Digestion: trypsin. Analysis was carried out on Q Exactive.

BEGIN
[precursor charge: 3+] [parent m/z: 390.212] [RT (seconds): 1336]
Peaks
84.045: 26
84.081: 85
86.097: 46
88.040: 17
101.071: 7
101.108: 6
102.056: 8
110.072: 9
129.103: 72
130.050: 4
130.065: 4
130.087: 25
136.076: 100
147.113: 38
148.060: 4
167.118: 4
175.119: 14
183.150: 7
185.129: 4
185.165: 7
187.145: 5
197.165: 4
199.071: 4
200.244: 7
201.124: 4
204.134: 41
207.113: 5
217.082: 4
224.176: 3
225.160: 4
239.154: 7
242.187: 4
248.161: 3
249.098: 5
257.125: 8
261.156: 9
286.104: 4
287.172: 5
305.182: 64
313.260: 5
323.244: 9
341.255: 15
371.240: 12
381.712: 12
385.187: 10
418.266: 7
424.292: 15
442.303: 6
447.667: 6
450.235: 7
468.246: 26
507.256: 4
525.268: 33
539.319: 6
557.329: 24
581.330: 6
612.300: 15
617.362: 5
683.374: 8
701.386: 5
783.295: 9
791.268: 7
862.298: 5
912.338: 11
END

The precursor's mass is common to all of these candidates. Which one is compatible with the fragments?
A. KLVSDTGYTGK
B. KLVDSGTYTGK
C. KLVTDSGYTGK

Candidate C: KLVTDSGYTGK. Looking at matched b and y ions, we get 8 for A, 7 for B and 11 for C.

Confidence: 99%
Ions assigned: 136.076 = imm(Y); 84.081 = imm(K-NH3); 129.103 = y1-H2O; 305.182 = y3; 86.097 = imm(L/I); 204.134 = y2; 147.113 = y1; 525.268 = y5; 468.246 = y4; 130.087 = y1-NH3; 557.329 = b5; 88.040 = imm(D); 612.300 = y6; 341.255 = b3; 424.292 = b4-H2O; 323.244 = b3-H2O; 683.374 = b7-H2O; 450.235 = y4-H2O; 442.303 = b4; 101.108 = a1; 539.319 = b5-H2O; 313.260 = a3; 287.172 = y3-H2O; 701.386 = b7; 217.082 = int. TD; 199.071 = int. TD-H2O; 242.187 = b2; 507.256 = y5-H2O; 225.160 = b2-NH3; 201.124 = int. VT; 224.176 = b2-H2O